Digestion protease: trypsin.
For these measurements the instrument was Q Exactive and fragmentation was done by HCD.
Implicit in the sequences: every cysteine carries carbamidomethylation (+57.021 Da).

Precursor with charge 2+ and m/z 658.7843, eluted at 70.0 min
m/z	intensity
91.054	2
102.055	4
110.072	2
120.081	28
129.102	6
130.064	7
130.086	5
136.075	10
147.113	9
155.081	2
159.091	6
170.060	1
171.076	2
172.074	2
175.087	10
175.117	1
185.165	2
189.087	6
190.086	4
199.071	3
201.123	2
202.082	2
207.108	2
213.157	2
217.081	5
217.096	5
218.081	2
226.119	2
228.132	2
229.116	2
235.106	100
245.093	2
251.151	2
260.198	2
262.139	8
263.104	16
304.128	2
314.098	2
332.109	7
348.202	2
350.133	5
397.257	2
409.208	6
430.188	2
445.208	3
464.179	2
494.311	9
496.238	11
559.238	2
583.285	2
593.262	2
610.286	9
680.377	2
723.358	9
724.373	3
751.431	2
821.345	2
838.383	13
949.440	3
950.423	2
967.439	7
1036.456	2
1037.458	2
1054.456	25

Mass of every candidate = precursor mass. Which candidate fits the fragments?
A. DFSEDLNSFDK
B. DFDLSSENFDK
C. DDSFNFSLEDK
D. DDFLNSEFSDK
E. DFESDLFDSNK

Option A, DFSEDLNSFDK. Compare the matched b and y ions: 12 for A, 5 for B, 2 for C, 4 for D and 6 for E.

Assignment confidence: 0.99
Ions assigned:
102.055 imm(E)
120.081 imm(F)
129.102 y1-H2O
130.086 y1-NH3
147.113 y1
189.087 internal SE-CO
199.071 internal SE-H2O
201.123 internal DL-CO
202.082 internal NS
217.081 internal SE
228.132 internal LN
229.116 internal DL
235.106 a2
245.093 b2-H2O
262.139 y2
263.104 b2
314.098 internal SED-H2O
332.109 internal SED
350.133 b3
409.208 y3
464.179 internal NSFD
496.238 y4
593.262 y5-NH3
610.286 y5
723.358 y6
821.345 b7
838.383 y7
949.440 y8-H2O
950.423 y8-NH3
967.439 y8
1036.456 y9-H2O
1037.458 y9-NH3
1054.456 y9